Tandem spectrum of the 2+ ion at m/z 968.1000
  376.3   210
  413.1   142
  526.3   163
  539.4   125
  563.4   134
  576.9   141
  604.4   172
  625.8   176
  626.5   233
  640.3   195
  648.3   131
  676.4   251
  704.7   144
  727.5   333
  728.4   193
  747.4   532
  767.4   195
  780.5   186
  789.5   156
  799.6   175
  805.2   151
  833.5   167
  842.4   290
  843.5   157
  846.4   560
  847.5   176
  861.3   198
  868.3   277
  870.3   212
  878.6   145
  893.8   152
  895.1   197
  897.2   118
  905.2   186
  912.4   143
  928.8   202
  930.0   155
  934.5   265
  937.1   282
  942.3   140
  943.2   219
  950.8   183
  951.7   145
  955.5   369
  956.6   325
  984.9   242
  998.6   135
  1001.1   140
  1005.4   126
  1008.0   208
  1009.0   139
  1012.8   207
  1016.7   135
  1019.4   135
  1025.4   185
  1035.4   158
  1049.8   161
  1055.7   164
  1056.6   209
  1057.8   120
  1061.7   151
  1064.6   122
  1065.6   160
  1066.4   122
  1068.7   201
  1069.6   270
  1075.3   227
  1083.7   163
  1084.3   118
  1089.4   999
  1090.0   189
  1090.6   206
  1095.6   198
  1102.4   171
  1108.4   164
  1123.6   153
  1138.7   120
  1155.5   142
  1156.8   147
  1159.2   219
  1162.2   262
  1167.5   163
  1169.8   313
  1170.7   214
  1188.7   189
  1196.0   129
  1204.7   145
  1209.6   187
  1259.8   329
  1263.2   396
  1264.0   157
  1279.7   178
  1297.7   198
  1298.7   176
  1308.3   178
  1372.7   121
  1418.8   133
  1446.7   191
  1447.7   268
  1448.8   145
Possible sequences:
  (+229.16)-WFLAVPLVSLGFK(+229.16), probability 99%
Modified residues: a TMT 6/10/11-plex tag on the N-terminus and a TMT 6/10/11-plex tag on K13
Elemental formula: C92[13C]8H153N17[15N]2O19
Precursor mass error: +2.9 ppm
Intensity explained: 20%
Bond coverage: 7 of 12
From protein: NADH dehydrogenase [ubiquinone] 1 alpha subcomplex subunit 9, mitochondrial (Ndufa9, Q9DC69)
Location: 222-234
Organism: Mus musculus
Measured neutral mass: 1934.185 Da
Residues whose order the peaks leave open: W1-F2, P6-L7, S9-F12
Fragment assignments: 1089.4 [y8], 846.4 [b5], 747.4 [b4], 1259.8 [y10], 676.4 [b3], 376.3 [y1], 1056.6 [b7], 1188.7 [y9], 780.5 [y5], 847.5 [b5 M+1], 563.4 [b2], 648.3 [a3], 1372.7 [y11]

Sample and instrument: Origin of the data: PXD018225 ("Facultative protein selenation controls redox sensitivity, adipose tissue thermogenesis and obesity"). The analysed material came from Mus musculus. The peptides come from proteins digested with trypsin. Peptides were fragmented with CID and the spectra were recorded on LTQ Orbitrap Velos. MS2 resolution: low (0.5 m/z tolerance).